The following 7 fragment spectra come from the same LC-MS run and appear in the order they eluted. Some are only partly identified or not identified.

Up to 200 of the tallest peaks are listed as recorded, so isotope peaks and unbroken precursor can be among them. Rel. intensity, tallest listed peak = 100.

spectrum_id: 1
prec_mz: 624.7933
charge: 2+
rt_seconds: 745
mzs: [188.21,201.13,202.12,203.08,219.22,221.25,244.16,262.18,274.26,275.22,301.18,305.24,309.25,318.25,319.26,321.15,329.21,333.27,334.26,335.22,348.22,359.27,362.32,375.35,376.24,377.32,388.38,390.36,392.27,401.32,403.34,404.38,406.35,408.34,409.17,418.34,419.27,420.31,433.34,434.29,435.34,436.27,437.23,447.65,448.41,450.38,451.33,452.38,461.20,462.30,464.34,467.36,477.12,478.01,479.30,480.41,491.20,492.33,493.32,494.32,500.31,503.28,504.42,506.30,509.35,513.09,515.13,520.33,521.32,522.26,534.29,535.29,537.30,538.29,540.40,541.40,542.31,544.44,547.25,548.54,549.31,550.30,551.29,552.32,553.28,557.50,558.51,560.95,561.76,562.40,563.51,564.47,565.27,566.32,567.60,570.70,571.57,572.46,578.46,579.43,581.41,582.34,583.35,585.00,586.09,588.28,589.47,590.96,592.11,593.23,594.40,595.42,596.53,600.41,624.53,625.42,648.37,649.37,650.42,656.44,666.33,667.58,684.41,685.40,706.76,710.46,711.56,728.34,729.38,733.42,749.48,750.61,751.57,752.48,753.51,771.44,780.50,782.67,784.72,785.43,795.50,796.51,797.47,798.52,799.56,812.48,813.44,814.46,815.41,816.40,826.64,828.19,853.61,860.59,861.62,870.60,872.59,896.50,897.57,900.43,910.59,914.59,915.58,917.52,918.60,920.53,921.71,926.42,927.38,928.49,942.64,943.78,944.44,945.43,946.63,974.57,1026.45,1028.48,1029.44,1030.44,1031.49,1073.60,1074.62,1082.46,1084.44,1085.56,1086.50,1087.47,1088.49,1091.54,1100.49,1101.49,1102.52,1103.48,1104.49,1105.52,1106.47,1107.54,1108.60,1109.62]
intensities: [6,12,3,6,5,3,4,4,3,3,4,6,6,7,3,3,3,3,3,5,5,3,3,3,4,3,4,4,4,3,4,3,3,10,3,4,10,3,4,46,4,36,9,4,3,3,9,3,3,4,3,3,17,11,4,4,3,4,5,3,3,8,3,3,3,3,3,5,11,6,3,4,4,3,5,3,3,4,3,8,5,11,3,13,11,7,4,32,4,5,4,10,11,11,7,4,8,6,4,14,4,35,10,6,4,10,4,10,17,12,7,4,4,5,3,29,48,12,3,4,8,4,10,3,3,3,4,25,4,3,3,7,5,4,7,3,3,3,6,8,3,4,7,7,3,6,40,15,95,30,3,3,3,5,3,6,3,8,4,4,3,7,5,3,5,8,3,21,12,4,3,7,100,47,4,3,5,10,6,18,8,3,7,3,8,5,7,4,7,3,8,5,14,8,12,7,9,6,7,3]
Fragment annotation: 335.22 y(2) +C(cam)R; 436.27 y(3) +T; 565.27 y(4) +E; 728.34 y(5) +Y; 815.41 y(6) +S; 408.34 y(6) 2+; 434.29 b(1) +(itraq8)-E; 521.32 b(2) +S; 684.41 b(3) +Y; 813.44 b(4) +E; 419.27 y(3)-NH3; 503.28 b(2)-H2O; 666.33 b(3)-H2O; 896.50 b(5)-H2O; 493.32 a(2); 656.44 a(3); 420.31 y(3)-NH3 isotope; 435.34 b(1) isotope; 437.23 y(3) isotope; 504.42 b(2)-H2O isotope; 685.40 b(3) isotope; 729.38 y(5) isotope; 814.46 b(4) isotope; 816.40 y(6) isotope; 897.57 b(5)-H2O isotope
Top candidate: (itraq8)-ESYETC(cam)R [0.90]

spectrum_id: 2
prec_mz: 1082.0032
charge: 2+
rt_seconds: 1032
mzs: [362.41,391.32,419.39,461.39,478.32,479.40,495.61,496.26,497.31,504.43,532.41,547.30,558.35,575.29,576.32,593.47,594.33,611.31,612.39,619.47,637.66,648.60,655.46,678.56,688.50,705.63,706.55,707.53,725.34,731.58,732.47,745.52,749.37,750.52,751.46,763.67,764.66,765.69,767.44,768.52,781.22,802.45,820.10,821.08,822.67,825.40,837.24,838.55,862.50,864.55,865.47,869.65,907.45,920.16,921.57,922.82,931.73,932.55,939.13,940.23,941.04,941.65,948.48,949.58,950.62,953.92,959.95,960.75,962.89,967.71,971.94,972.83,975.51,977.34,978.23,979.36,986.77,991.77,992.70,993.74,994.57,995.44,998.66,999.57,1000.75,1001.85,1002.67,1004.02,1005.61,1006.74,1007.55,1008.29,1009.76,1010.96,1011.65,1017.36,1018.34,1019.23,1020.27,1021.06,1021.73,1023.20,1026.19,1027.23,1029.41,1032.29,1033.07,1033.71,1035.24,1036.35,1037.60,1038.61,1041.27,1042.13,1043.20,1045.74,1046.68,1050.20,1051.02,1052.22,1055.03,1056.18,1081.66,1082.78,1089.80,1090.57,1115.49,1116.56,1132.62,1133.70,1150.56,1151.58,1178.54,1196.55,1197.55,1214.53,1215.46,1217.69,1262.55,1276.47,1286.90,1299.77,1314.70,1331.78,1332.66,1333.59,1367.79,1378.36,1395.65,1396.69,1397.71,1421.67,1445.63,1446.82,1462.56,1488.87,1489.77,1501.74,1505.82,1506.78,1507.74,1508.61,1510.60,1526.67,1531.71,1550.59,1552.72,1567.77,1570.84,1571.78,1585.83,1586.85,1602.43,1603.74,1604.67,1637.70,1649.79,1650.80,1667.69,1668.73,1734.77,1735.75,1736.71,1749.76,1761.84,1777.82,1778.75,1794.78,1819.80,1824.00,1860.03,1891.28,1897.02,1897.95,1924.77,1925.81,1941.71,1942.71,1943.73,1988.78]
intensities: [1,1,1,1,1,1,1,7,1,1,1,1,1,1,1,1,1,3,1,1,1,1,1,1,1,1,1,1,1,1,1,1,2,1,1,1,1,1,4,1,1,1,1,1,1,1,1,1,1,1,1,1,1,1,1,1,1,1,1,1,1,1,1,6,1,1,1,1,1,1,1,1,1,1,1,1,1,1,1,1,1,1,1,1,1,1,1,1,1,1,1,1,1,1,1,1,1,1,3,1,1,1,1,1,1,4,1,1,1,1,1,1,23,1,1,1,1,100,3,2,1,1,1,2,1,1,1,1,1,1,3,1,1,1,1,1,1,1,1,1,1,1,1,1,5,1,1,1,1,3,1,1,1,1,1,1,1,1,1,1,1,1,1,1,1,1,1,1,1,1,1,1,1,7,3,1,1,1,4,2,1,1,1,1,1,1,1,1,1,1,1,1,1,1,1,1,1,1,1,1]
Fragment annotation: 496.26 y(4); 611.31 y(5) +D; 767.44 y(6) +R; 949.58 b(8); 1396.69 b(12); 1667.69 b(14) +RD; 749.37 y(6)-H2O; 497.31 y(4) isotope; 612.39 y(5) isotope; 750.52 y(6)-H2O isotope; 768.52 y(6) isotope; 950.62 b(8) isotope; 1397.71 b(12) isotope; 1668.73 b(14) isotope
Top candidate: (itraq8)-GGISSGGEGM(ox)QDRDSSFR [0.90]

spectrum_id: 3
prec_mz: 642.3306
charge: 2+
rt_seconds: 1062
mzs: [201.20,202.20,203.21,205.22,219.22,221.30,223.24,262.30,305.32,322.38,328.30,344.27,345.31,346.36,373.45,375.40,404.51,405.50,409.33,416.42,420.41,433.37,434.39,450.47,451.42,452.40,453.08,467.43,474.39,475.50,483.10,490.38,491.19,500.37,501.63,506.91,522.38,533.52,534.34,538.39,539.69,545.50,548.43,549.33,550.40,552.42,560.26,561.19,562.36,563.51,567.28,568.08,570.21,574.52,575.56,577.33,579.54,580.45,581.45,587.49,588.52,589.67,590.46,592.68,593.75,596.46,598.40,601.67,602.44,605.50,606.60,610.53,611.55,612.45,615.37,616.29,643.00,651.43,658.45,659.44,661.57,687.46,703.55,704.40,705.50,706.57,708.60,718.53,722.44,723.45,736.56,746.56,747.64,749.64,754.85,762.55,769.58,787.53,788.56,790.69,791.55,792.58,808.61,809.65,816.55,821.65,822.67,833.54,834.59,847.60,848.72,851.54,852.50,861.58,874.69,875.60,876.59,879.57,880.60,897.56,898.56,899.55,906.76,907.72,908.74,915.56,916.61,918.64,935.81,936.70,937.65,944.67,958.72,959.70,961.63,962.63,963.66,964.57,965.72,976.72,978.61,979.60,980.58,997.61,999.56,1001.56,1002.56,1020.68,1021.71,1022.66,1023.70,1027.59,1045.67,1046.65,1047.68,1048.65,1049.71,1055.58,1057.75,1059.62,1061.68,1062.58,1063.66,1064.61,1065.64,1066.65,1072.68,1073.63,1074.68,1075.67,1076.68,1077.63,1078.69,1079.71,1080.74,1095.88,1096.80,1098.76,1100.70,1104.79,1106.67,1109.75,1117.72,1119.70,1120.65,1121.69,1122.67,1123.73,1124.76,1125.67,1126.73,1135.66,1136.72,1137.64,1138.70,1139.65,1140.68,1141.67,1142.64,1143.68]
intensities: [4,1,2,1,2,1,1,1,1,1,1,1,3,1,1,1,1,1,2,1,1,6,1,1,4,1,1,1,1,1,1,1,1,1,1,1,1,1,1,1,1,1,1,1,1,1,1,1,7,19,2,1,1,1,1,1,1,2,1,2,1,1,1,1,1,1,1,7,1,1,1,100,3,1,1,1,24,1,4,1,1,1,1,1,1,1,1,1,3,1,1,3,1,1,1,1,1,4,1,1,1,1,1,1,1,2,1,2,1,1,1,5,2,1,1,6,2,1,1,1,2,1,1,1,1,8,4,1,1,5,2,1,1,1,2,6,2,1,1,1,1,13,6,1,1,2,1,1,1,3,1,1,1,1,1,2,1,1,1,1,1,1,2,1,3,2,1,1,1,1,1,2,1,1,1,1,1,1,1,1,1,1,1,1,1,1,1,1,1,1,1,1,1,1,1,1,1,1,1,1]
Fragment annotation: 722.44 y(6); 851.54 y(7) +E; 433.37 b(1) +(itraq8)-Q; 562.36 b(2) +E; 746.56 b(4) +AL; 875.60 b(5) +E; 1022.66 b(6) +M(ox); 833.54 y(7)-H2O; 434.39 b(1) isotope; 723.45 y(6) isotope; 747.64 b(4) isotope; 834.59 y(7)-H2O isotope; 852.50 y(7) isotope; 876.59 b(5) isotope; 1023.70 b(6) isotope
Top candidate: (itraq8)-QEALEM(ox)SR [0.90]

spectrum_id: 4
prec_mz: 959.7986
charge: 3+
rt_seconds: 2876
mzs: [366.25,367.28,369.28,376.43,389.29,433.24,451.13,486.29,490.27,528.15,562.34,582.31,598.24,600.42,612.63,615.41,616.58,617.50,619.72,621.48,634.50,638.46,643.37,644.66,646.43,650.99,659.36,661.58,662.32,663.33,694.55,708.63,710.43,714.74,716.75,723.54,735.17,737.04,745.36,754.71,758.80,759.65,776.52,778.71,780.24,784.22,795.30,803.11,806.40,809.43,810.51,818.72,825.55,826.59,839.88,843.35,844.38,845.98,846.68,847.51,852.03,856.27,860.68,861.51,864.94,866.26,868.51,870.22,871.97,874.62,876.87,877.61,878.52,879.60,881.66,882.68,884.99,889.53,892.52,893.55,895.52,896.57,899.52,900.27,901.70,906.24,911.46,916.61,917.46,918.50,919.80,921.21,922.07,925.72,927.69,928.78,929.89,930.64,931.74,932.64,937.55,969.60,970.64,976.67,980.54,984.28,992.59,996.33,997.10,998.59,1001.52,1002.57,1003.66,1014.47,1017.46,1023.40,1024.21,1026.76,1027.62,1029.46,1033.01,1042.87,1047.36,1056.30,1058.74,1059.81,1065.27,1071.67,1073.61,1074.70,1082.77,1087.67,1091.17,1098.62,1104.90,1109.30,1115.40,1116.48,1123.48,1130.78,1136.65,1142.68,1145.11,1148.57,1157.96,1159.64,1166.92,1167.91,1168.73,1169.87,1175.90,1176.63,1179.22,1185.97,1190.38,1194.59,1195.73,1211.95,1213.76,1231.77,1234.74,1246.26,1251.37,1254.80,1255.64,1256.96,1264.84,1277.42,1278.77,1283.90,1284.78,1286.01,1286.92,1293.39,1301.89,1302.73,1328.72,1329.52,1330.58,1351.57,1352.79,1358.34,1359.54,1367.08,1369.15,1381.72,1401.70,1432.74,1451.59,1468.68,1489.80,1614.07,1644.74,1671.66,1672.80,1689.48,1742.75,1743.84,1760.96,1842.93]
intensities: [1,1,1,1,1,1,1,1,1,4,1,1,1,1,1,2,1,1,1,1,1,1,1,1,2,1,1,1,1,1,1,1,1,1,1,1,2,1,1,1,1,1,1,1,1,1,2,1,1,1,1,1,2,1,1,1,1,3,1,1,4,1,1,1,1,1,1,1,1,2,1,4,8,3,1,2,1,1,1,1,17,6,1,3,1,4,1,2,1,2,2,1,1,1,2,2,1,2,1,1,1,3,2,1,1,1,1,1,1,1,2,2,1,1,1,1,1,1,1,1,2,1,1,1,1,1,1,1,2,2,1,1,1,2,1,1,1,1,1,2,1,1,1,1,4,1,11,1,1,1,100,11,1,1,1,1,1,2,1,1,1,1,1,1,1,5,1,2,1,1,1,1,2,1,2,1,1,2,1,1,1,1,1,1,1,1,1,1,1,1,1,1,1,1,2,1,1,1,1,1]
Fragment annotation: -
Top candidate: no peptide assigned

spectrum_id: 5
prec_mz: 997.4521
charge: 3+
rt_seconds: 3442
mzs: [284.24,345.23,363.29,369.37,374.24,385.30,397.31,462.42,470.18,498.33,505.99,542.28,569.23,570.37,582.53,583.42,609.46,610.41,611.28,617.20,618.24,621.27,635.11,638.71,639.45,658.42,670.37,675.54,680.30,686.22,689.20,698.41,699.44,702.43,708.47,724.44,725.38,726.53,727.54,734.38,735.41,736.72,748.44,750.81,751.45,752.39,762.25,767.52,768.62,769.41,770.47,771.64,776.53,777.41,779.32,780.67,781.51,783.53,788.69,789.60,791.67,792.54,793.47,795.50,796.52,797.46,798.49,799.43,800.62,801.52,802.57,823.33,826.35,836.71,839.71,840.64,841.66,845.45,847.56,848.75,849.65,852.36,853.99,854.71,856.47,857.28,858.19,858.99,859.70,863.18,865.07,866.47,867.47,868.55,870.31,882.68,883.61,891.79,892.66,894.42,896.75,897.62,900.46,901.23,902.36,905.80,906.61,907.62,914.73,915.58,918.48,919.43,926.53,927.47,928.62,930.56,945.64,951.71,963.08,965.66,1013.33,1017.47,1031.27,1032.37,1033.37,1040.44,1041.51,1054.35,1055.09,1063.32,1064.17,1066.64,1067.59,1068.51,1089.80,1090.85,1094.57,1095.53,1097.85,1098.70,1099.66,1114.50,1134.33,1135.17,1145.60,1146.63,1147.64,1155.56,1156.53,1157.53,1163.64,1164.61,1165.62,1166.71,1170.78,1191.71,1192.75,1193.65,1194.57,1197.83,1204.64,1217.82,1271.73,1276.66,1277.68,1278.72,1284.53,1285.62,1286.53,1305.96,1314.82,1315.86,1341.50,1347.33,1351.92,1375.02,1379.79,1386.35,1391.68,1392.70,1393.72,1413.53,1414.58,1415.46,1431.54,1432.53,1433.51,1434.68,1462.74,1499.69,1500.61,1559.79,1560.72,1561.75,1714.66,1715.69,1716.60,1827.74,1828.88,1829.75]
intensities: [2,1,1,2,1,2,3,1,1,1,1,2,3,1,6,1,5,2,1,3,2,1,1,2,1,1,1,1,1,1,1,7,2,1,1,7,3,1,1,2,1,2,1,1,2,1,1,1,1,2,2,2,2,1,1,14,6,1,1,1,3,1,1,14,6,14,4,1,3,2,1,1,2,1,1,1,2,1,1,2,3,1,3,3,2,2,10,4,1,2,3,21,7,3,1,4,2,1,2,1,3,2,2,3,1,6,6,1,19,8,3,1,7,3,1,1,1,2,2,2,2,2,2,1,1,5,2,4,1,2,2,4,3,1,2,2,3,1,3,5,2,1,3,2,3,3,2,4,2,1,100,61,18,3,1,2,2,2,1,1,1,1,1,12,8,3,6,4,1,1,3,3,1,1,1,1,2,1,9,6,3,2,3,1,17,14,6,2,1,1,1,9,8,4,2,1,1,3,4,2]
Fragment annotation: -
Top candidate: unidentified

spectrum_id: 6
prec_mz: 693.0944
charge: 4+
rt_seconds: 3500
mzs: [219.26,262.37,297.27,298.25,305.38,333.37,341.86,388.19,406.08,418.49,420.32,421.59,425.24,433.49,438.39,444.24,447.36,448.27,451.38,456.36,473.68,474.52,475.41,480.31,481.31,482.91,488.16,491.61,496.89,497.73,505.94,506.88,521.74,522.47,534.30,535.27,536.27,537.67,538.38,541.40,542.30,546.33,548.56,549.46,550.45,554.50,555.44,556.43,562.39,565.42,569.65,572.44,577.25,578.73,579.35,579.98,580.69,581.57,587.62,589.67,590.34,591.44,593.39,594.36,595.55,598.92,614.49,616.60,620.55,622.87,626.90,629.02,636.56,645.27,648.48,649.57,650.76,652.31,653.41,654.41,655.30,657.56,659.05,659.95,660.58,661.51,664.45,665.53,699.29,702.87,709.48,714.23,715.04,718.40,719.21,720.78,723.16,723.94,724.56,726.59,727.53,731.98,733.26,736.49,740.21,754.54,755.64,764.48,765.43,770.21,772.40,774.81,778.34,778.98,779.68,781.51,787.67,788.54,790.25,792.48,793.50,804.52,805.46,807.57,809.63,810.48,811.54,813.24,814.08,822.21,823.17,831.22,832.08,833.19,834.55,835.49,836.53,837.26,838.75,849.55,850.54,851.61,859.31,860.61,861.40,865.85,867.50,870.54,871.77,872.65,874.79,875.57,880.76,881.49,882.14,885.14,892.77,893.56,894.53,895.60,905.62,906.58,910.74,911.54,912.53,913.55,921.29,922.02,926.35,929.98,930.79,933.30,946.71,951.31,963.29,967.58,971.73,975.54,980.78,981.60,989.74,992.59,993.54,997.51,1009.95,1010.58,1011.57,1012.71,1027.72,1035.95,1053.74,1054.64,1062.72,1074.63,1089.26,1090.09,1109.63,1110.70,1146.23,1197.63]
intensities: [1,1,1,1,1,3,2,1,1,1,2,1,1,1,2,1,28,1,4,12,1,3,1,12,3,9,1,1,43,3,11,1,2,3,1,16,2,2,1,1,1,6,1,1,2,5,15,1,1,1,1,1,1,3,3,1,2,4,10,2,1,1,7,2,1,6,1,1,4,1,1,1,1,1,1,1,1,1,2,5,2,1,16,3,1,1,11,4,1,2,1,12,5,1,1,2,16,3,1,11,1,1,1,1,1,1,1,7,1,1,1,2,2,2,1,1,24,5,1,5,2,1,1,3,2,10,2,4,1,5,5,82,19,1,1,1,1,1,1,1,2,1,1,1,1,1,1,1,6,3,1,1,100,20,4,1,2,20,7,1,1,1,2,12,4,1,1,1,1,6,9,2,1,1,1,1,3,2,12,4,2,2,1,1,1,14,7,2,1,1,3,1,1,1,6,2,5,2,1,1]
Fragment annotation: 480.31 y(4); 593.39 y(5) +I; 664.45 y(6) +A; 659.05 y(11) 2+; 723.16 y(12) 2+ +Q; 787.67 y(13) 2+ +E; 831.22 y(14) 2+ +S; 880.76 y(15) 2+ +V; 587.62 y(15) 3+; 420.32 b(1) +(itraq8)-D; 535.27 b(2) +D; 810.48 b(4) +FQ; 911.54 b(5) +T; 456.36 b(5) 2+; 1010.58 b(6) +V; 505.94 b(6) 2+; 1109.63 b(7) +V; 555.44 b(7) 2+; 807.57 b(11) 2+; 1053.74 b(15) 2+; 1089.26 b(16) 2+ +A; 893.56 b(5)-H2O; 654.41 a(3); 980.78 y(17) 2+ or b(14)-H2O 2+; 481.31 y(4) isotope; 536.27 b(2) isotope; 594.36 y(5) isotope; 665.53 y(6) isotope; 811.54 b(4) isotope; 912.53 b(5) isotope; 1011.57 b(6) isotope; 1110.70 b(7) isotope
Top candidate: (itraq8)-DDFQTVVSEQC(cam)NHLQAIFASR [0.99]

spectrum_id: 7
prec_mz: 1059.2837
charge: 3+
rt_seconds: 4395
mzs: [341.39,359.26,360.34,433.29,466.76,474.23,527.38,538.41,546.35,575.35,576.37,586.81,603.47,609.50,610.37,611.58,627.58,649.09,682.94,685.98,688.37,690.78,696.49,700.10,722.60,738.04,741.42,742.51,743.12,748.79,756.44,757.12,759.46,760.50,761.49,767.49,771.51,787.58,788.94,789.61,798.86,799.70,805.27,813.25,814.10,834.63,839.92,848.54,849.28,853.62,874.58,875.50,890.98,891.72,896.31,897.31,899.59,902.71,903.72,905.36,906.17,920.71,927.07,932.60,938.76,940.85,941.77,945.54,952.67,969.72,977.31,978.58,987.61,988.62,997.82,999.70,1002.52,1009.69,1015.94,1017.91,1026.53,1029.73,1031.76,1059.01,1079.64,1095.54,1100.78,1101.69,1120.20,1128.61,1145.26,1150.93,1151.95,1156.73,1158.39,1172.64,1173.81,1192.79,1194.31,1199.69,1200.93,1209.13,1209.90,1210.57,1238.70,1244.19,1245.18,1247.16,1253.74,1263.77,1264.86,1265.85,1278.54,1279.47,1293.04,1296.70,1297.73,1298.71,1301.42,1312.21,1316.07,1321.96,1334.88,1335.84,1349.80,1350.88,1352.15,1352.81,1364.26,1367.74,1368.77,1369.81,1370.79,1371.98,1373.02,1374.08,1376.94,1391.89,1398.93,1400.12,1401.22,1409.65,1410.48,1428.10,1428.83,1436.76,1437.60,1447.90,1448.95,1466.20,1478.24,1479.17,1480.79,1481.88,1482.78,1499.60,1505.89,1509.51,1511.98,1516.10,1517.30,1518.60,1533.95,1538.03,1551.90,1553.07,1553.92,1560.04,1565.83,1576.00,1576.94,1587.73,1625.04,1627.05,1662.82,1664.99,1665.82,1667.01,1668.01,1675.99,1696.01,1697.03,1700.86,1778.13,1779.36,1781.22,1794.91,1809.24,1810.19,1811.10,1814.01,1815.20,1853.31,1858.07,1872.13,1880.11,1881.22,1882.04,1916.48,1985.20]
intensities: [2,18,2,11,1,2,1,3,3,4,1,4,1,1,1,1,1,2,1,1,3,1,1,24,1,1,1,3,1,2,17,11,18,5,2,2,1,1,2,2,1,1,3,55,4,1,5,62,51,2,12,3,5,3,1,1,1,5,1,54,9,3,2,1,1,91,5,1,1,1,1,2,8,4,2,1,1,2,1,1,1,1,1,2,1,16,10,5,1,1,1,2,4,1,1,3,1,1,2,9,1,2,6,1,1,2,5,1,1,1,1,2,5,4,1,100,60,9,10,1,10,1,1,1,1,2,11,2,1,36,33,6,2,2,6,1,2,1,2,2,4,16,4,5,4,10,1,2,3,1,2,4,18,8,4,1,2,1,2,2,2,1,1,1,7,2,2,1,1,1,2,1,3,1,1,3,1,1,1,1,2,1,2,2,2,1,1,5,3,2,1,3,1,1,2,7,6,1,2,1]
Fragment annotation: 359.26 y(3) +PSR; 474.23 y(4) +D; 575.35 y(5) +T; 688.37 y(6) +L; 759.46 y(7) +A; 987.61 y(9) +LD; 1100.78 y(10) +L; 1199.69 y(11) +V; 1296.70 y(12) +P; 1367.74 y(13) +A; 1480.79 y(14) +I; 1551.90 y(15) +A; 1664.99 y(16) +L; 1778.13 y(17) +I; 1194.31 y(22) 2+; 1316.07 y(25) 2+ +GSV; 433.29 b(1) +(itraq8)-Q; 546.35 b(2) +I; 902.71 b(6); 1172.64 b(8) +RN; 700.10 b(10) 2+ +PE; 1511.98 b(11) +I; 756.44 b(11) 2+; 1625.04 b(12) +L; 813.25 b(12) 2+; 848.54 b(13) 2+ +A; 1809.24 b(14) +I; 905.36 b(14) 2+; 1880.11 b(15) +A; 940.85 b(15) 2+; 1095.54 b(18) 2+ +PVL; 1151.95 b(19) 2+ +L; 1301.42 b(22) 2+ +DAL; 1352.15 b(23) 2+ +T; 1409.65 b(24) 2+ +D; 767.49 y(15)-H2O 2+; 1448.95 b(25)-H2O 2+; 874.58 y(8) or a(6); 360.34 y(3) isotope; 576.37 y(5) isotope; 760.50 y(7) isotope; 903.72 b(6) isotope; 988.62 y(9) isotope; 1101.69 y(10) isotope; 1173.81 b(8) isotope; 1297.73 y(12) isotope; 1368.77 y(13) isotope; 1481.88 y(14) isotope; 1553.07 y(15) isotope; 1665.82 y(16) isotope; 1810.19 b(14) isotope; 1881.22 b(15) isotope
Top candidate: (itraq8)-QIGSVIRNPEILAIAPVLLDALTDPSR [0.99]

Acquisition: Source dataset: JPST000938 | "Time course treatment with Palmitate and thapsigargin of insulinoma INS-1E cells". The biological source of the sample is Rattus rattus. Experimental condition: material: INS-1E insulinoma cells; strain: INS-1E. enzyme=trypsin. For these measurements the instrument was LTQ Orbitrap Velos and fragmentation was done by CID. Fragment m/z values are accurate only to about 0.5.